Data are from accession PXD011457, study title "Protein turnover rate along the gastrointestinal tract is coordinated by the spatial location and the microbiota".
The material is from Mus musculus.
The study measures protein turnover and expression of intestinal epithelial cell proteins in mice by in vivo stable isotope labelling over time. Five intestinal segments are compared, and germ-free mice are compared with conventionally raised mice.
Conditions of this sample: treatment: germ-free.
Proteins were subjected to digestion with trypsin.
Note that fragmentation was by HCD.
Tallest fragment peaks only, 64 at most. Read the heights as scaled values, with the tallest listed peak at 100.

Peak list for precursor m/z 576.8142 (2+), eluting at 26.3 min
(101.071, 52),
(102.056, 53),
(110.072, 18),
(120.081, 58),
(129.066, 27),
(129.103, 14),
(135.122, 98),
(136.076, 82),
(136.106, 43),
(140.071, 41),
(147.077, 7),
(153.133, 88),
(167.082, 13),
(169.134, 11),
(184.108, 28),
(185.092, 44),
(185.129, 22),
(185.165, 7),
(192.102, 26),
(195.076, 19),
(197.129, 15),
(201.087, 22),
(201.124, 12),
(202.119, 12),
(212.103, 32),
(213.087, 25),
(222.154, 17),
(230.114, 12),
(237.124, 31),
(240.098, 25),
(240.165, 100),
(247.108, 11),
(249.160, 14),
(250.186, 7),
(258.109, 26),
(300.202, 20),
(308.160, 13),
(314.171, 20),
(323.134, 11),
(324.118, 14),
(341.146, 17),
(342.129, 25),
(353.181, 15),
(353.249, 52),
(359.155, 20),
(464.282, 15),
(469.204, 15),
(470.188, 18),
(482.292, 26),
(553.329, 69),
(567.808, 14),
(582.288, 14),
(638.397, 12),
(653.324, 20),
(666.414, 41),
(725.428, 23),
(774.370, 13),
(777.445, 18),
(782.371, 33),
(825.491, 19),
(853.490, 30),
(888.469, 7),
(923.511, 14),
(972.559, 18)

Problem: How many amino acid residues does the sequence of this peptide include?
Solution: 10 residues long.

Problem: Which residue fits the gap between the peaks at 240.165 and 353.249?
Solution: The spacing of 113.084 matches leucine or isoleucine (L/I), whose residue mass is 113.084.

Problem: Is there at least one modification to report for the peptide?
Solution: Yes, the peptide bears a heavy SILAC label on K10.

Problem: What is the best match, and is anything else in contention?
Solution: QTEQLAELSK[+6.0201] [99%]

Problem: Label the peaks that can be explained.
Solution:
a1: 101.071
immonium E: 102.056
y1-H2O: 135.122
y1-NH3: 136.106
y1: 153.133
int. LA: 185.129
int. AE: 201.087
int. LS: 201.124
a2: 202.119
b2-H2O: 212.103
b2-NH3: 213.087
y2-H2O: 222.154
b2: 230.114
int. EQ-H2O: 240.098
y2: 240.165
int. EQ: 258.109
int. LAE: 314.171
b3-H2O: 341.146
b3-NH3: 342.129
y3: 353.249
b3: 359.155
y4-H2O: 464.282
b4-H2O: 469.204
b4-NH3: 470.188
y4: 482.292
y5: 553.329
p-H2O(2+): 567.808
b5-H2O: 582.288
b6-H2O: 653.324
y6: 666.414
y7-NH3: 777.445
b7-H2O: 782.371
y8: 923.511

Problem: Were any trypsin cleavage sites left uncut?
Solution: No missed sites.

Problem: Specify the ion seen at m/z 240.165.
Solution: The ion at m/z 240.165 is y2, corresponding to the last 2 residues (SK), charge 1+.

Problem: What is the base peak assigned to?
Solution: The ion y2 gives the peak at m/z 240.165; it corresponds to the last 2 residues (SK), charge 1+.